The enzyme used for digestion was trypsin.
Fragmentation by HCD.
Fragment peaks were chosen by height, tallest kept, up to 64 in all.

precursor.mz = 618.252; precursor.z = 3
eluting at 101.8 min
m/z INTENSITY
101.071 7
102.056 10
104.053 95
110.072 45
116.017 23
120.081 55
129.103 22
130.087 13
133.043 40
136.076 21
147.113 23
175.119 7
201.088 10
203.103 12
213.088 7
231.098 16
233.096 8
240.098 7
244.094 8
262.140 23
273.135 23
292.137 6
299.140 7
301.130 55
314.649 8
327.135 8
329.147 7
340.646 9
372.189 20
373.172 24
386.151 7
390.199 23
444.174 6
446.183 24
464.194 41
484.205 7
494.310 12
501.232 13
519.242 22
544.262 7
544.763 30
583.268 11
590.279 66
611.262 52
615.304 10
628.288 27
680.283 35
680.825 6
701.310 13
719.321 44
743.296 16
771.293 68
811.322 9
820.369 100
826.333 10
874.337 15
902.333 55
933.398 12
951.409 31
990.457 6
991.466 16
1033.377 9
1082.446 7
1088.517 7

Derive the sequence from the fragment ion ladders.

The neutral mass calculated from the precursor m/z 618.252 and charge 3+ is 1851.734 Da.

y ladder as read from the C-terminus, with water plus a proton (19.018) as the base:
y1 147.113: +128.095 = K
y2 262.140: +115.027 = D
y3 390.199: +128.059 = Q
y4 519.242: +129.043 = E
y5 590.279: +71.037 = A
y6 719.321: +129.042 = E
y7 820.369: +101.048 = T
y8 951.409: +131.040 = M
y9 1082.446: +131.037 = M
Delta mass, final y ion to intact peptide (MH+): 770.30 = a stretch that the mass alone does not identify

Reading the b ions from the N-terminus, with a proton (1.007) as the start:
b2 301.130: +300.123 = a gap that could be H + Y, or N + W
b3 464.194: +163.064 = Y
b4 611.262: +147.068 = F
b5 771.293: +160.031 = C(+57.02)
b6 902.333: +131.040 = M
b7 1033.377: +131.044 = M

What the steps support is (300.123 Da)YFC(cam)MMTEAEQDK; they leave the rest open.

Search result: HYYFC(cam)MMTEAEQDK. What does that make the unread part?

HY weighs 300.122, for the gap of 300.123.
The peptide's calculated mass is 1851.727 Da.

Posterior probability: 99%
Ions assigned: 101.071: imm Q | 102.056: imm E | 104.053: imm M | 110.072: imm H | 120.081: imm F | 129.103: y1-H2O | 130.087: y1-NH3 | 133.043: imm C(cam) | 136.076: imm Y | 147.113: y1 | 201.088: internal EA | 203.103: internal TE-CO | 213.088: internal TE-H2O | 231.098: internal TE | 233.096: internal MT | 244.094: internal QD | 262.140: y2 | 273.135: a2 | 299.140: internal YY-CO | 301.130: b2 | 327.135: internal YY | 329.147: internal AEQ | 372.189: y3-H2O | 373.172: y3-NH3 | 386.151: b5++ | 390.199: y3 | 444.174: internal AEQD | 446.183: b3-H2O | 464.194: b3 | 501.232: y4-H2O | 519.242: y4 | 583.268: a4 | 590.279: y5 | 611.262: b4 | 701.310: y6-H2O | 719.321: y6 | 743.296: a5 | 771.293: b5 | 820.369: y7 | 874.337: a6 | 902.333: b6 | 933.398: y8-H2O | 951.409: y8 | 1033.377: b7 | 1082.446: y9